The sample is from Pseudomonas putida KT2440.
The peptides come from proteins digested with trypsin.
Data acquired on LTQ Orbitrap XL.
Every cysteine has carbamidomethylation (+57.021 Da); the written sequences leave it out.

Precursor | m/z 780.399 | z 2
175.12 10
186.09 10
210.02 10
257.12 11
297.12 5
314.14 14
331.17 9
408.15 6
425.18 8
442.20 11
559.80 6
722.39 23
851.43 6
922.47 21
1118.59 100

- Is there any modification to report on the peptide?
  No modification to report.

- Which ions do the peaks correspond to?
  y1: 175.12
int. GQ: 186.09
b3: 257.12
b4-17: 297.12
b4: 314.14
b5-17: 425.18
b5: 442.20
y10(2+): 559.80
y6: 722.39
y7: 851.43
y8: 922.47
y10: 1118.59

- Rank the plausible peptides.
  AGQGQPVAEPAELHR, probability 99%

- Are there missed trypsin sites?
  Zero missed sites.

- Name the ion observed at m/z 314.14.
  Identity of m/z 314.14: b4 - the first 4 residues (AGQG), charge 1+.